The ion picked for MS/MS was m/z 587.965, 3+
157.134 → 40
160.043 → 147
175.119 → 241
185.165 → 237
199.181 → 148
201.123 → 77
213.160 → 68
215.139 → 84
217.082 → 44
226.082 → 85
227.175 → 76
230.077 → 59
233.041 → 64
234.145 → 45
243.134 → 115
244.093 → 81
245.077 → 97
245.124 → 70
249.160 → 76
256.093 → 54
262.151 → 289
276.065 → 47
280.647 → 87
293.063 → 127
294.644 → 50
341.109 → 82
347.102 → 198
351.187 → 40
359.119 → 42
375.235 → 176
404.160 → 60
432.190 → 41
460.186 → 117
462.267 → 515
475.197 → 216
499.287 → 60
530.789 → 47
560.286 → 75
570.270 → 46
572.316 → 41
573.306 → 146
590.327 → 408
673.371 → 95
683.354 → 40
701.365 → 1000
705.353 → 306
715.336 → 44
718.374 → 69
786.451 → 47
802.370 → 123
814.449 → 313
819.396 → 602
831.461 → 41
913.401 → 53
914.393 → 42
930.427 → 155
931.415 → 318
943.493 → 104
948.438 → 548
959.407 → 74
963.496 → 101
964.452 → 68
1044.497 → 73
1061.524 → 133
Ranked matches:
1. KN(+0.98)C(+57.02)AILIENDQSISR | confident
Molecular formula: C72H124N22O27S
Calculated mass: 1760.8727 Da
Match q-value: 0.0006
Protein's organism: Homo sapiens
Order not fixed by the main ion series: K1-C3
Annotated peaks: 701.365 (b6); 819.396 (y7); 948.438 (y8); 462.267 (y4); 590.327 (y5); 931.415 (y8-17); 814.449 (b7); 705.353 (y6); 262.151 (y2); 175.119 (y1); 475.197 (b4); 347.102 (int(N(+0.98)C(+57.02)A)); 375.235 (y3); 930.427 (y8-18); 199.181 (int(IL-28)); 1061.524 (y9); 802.370 (y7-17); 460.186 (int(N(+0.98)C(+57.02)AI)); 243.134 (int(IE)); 943.493 (b8); 673.371 (a6); 226.082 (int(EN-18)); 215.139 (int(IE-28)); 341.109 (int(END-18)); 244.093 (int(EN)); 201.123 (int(SI)); 227.175 (int(IL)); 1044.497 (y9-17); 245.124 (y2-17); 404.160 (b3); 230.077 (int(ND)); 294.644 (b5(2+)); 276.065 (int(N(+0.98)C(+57.02))); 786.451 (a7); 570.270 (b5-18); 359.119 (int(END)); 572.316 (y5-18); 351.187 (b6(2+)); 683.354 (b6-18)

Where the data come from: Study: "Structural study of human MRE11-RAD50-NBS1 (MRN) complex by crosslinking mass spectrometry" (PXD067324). The biological material was derived from Homo sapiens. Digestion enzyme: trypsin. Measured on Orbitrap Exploris 480. Fragments with a clear isotope pattern were recalculated as singly charged ions.